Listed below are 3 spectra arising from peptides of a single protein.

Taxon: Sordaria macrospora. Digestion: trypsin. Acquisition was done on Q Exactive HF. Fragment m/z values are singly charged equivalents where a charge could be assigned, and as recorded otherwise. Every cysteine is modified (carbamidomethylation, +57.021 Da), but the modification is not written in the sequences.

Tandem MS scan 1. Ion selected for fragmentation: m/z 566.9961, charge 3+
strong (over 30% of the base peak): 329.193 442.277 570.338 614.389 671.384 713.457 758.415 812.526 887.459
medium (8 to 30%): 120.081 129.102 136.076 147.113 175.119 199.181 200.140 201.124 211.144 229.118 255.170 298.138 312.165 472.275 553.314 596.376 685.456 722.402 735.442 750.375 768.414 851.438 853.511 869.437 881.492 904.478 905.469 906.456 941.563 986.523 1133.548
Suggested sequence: KISITAVVESTQLPGR
How sure: 0.99
Could also be: none
Peak identities:
* 175.119 = y1
* 201.124 = int(IS)
* 211.144 = int(LP)
* 229.118 = int(VE)
* 312.165 = y3-NH3
* 329.193 = y3
* 442.277 = y4
* 553.314 = y5-NH3
* 570.338 = y5
* 596.376 = b6-H2O
* 614.389 = b6
* 671.384 = y6
* 713.457 = b7
* 758.415 = y7
* 812.526 = b8
* 887.459 = y8
* 941.563 = b9
* 986.523 = y9

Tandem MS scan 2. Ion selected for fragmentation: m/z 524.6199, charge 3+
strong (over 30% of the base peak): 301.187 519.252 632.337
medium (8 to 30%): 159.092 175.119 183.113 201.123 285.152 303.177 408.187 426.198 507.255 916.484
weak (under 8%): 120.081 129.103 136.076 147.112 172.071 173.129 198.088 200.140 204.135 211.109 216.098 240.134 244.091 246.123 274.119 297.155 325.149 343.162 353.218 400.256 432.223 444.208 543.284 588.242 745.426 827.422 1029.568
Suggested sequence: EVNTVLGNIISEQR
How sure: 0.99
Could also be: none
Peak identities:
* 172.071 = int(GN)
* 175.119 = y1
* 198.088 = int(NT-H2O)
* 201.123 = a2
* 211.109 = b2-H2O
* 216.098 = int(NT)
* 303.177 = y2
* 325.149 = b3-H2O
* 343.162 = b3
* 426.198 = b4-H2O
* 432.223 = y3
* 444.208 = b4
* 519.252 = y4
* 632.337 = y5
* 745.426 = y6
* 827.422 = b8
* 916.484 = y8
* 1029.568 = y9

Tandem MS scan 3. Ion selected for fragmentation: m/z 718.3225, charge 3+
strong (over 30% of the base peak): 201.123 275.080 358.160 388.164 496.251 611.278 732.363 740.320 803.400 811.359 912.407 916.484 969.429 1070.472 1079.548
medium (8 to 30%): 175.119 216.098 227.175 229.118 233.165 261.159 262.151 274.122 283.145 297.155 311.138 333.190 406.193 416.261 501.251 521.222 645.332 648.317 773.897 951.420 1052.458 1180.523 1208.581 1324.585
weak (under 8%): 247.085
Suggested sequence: NCIIFYGSQTGTAEDYASR
How sure: 0.99
Could also be: none
Peak identities:
* 175.119 = y1
* 216.098 = int(SQ)
* 227.175 = int(II)
* 233.165 = int(IF-CO)
* 247.085 = a2
* 261.159 = int(IF)
* 262.151 = y2
* 274.122 = int(CI)
* 275.080 = b2
* 283.145 = int(FY-CO)
* 311.138 = int(FY)
* 333.190 = y3
* 388.164 = b3
* 496.251 = y4
* 501.251 = b4
* 611.278 = y5
* 648.317 = b5
* 740.320 = y6
* 811.359 = y7
* 912.407 = y8
* 951.420 = y9-H2O
* 969.429 = y9
* 1052.458 = y10-H2O
* 1070.472 = y10
* 1180.523 = y11-H2O
* 1324.585 = b12-H2O

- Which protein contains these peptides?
  NADPH--cytochrome P450 reductase (cprA, A0A8S9A135).

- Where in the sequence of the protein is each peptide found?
  NCIIFYGSQTGTAEDYASR (64-82), KISITAVVESTQLPGR (462-477), EVNTVLGNIISEQR (653-666).

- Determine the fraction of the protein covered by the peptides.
  49 of 692 amino acid residues (7%).